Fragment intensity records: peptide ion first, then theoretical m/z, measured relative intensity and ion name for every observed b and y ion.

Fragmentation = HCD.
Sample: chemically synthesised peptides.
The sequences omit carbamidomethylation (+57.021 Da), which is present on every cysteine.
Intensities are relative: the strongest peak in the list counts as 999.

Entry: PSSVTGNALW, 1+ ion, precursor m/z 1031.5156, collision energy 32
185.09 = 210 "b2", 205.10 = 90 "y1", 272.12 = 390 "b3", 318.18 = 140 "y2", 371.19 = 529 "b4",
472.24 = 410 "b5", 529.26 = 210 "b6", 643.30 = 480 "b7", 714.34 = 999 "b8", 827.43 = 410 "b9"

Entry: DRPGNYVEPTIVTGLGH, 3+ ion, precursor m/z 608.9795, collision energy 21
156.08 = 30 "y1", 213.10 = 20 "y2", 272.14 = 50 "b2", 292.16 = 20 "y6^2", 326.18 = 20 "y3",
348.71 = 20 "y7^2", 352.16 = 120 "b6^2", 383.20 = 130 "y4", 399.23 = 10 "y8^2", 401.70 = 270 "b7^2",
447.76 = 999 "y9^2", 466.22 = 370 "b8^2", 484.25 = 210 "y5", 512.28 = 90 "y10^2", 514.74 = 30 "b9^2",
540.25 = 50 "b5", 565.27 = 50 "b10^2", 583.32 = 280 "y6", 621.81 = 90 "b11^2", 671.34 = 80 "b12^2",
696.40 = 90 "y7", 703.32 = 280 "b6", 721.87 = 40 "b13^2", 797.45 = 50 "y8", 802.38 = 220 "b7",
894.50 = 470 "y9", 931.43 = 460 "b8", 1023.55 = 110 "y10", 1129.53 = 30 "b10", 1242.61 = 20 "b11"

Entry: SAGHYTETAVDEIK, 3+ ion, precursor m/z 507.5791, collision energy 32
147.11 = 230 "y1", 159.08 = 140 "b2", 216.10 = 10 "b3", 260.20 = 420 "y2", 302.17 = 90 "y5^2",
309.14 = 20 "b6^2", 337.69 = 20 "y6^2", 353.16 = 160 "b4", 373.66 = 50 "b7^2", 388.21 = 20 "y7^2",
389.24 = 160 "y3", 424.18 = 110 "b8^2", 459.70 = 30 "b9^2", 504.27 = 869 "y4", 516.22 = 230 "b5",
603.33 = 999 "y5", 617.27 = 220 "b6", 674.37 = 629 "y6", 681.83 = 60 "y12^2", 717.35 = 40 "y13^2",
746.31 = 320 "b7", 775.42 = 340 "y7", 847.36 = 160 "b8", 904.46 = 60 "y8", 918.40 = 130 "b9",
1005.51 = 40 "y9", 1017.46 = 10 "b10", 1168.57 = 70 "y10"

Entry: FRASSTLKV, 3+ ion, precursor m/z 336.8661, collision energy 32
118.09 = 134 "y1", 152.59 = 45 "b2^2", 180.14 = 30 "y3^2", 188.11 = 30 "b3^2", 230.66 = 30 "y4^2",
231.63 = 15 "b4^2", 246.18 = 999 "y2", 304.18 = 835 "b2", 359.27 = 298 "y3", 375.21 = 358 "b3",
460.31 = 119 "y4", 462.25 = 507 "b4", 547.34 = 60 "y5", 549.28 = 209 "b5", 650.33 = 75 "b6"

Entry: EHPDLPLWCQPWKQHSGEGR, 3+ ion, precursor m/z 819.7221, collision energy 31
175.12 = 63 "y1", 232.14 = 116 "y2", 267.11 = 999 "b2", 364.16 = 21 "b3", 418.20 = 74 "y4",
449.73 = 11 "y8^2", 479.19 = 21 "b4", 505.24 = 105 "y5", 591.29 = 95 "y10^2", 592.27 = 95 "b5",
642.30 = 147 "y6", 735.34 = 63 "y12^2", 770.35 = 147 "y7", 802.41 = 126 "b7", 828.38 = 116 "y13^2",
884.92 = 63 "y14^2", 898.45 = 84 "y8", 933.45 = 568 "y15^2", 989.99 = 252 "y16^2", 1047.50 = 42 "y17^2",
1084.53 = 32 "y9", 1096.03 = 852 "y18^2", 1181.58 = 326 "y10", 1309.64 = 53 "y11", 1469.67 = 53 "y12"

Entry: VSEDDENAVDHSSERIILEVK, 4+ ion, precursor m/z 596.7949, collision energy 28
147.11 = 150 "y1", 187.11 = 260 "b2", 246.18 = 360 "y2", 375.22 = 20 "y3", 437.59 = 30 "y11^3",
475.93 = 20 "y12^3", 508.95 = 20 "y13^3", 532.63 = 10 "y14^3", 570.64 = 30 "y15^3", 587.35 = 80 "y10^2",
613.66 = 40 "y16^3", 652.00 = 120 "y17^3", 655.88 = 180 "y11^2", 690.34 = 420 "y18^3", 713.39 = 320 "y12^2",
733.36 = 460 "y19^3", 762.37 = 999 "y20^3", 762.92 = 150 "y13^2", 798.44 = 180 "y14^2", 855.46 = 190 "y15^2",
919.98 = 90 "y16^2", 1035.01 = 200 "y18^2", 1070.00 = 40 "b19^2", 1173.68 = 10 "y10"